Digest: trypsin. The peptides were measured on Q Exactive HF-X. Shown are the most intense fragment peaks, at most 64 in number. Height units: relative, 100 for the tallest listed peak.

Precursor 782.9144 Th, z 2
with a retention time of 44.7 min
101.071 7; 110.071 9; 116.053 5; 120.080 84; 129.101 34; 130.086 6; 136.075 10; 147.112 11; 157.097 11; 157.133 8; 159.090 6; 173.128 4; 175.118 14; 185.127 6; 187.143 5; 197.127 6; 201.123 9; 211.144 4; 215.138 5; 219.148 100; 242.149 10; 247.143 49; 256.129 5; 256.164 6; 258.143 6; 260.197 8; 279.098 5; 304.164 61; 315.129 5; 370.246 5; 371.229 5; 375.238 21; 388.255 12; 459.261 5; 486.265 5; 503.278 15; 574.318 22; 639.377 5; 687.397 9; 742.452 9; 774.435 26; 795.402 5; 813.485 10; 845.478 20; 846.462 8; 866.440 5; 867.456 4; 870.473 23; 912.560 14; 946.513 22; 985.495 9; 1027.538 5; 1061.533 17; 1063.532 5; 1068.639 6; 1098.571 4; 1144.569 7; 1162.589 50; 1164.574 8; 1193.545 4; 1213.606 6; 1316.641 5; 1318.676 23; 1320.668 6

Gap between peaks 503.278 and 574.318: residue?
Gap: 71.040 | Match: alanine (A) | Residue mass: 71.037

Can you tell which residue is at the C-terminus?
Residue: lysine (K).

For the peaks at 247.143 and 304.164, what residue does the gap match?
Observed 57.021, residue mass 57.021, matched to glycine (G).

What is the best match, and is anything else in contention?
FVGVTSTADLADQLK - confident, 99%

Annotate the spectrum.
immonium Q 101.071, immonium F 120.080, y1-H2O 129.101, y1-NH3 130.086, y1 147.112, internal VG 157.097, internal LA-CO 157.133, internal VT-CO 173.128, internal LA 185.127, internal VT 201.123, a2 219.148, internal QL 242.149, b2 247.143, internal VGV 256.164, internal GVT 258.143, y2 260.197, b3 304.164, internal ADQ 315.129, y3-H2O 370.246, y3-NH3 371.229, y3 388.255, b5-H2O 486.265, y4 503.278, y5 574.318, y6 687.397, y10 1061.533, y11-H2O 1144.569, y11 1162.589, y13 1318.676

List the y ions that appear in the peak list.
y1, y2, y3, y4, y5, y6, y10, y11 and y13.

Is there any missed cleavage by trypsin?
No missed cleavages.